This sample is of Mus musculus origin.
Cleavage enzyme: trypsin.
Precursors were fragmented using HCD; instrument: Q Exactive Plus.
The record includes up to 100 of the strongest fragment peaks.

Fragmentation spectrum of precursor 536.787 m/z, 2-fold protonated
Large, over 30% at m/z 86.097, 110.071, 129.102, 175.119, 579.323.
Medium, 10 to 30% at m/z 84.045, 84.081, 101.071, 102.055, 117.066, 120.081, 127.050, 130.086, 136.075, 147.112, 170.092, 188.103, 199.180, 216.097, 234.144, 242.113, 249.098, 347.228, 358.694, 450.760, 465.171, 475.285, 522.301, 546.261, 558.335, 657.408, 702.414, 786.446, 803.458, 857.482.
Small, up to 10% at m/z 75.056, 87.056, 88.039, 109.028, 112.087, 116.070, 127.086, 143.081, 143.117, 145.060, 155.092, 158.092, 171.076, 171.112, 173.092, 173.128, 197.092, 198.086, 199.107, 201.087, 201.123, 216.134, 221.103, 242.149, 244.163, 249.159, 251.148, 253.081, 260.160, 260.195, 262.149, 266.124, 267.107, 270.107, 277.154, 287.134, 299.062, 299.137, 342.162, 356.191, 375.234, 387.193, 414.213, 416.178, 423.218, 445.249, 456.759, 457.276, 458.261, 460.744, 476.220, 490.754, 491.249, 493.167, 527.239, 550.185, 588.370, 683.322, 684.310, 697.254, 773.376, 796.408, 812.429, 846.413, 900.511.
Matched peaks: {"147.11": "y1", "234.14": "y2", "347.23": "y3", "475.29": "y4", "588.37": "y5", "702.41": "y6", "803.46": "y7", "900.51": "y8", "450.76": "y8 2+", "270.11": "b2", "129.10": "y1-H2O", "130.09": "y1-NH3", "216.13": "y2-H2O", "457.28": "y4-H2O", "458.26": "y4-NH3", "145.06": "a1", "242.11": "a2", "356.19": "NIQ internal", "84.05": "immonium Q-NH3", "84.08": "immonium K-NH3", "86.10": "immonium L/I", "87.06": "immonium N", "88.04": "immonium D", "101.07": "immonium Q"}
Match: [Carbamidomethyl]-DPTNIQLSK - 75%; or D[Carbamidomethyl]PTNIQLSK - 15%
Protein match: Spectrin alpha chain, non-erythrocytic 1 (Sptan1, A3KGU9)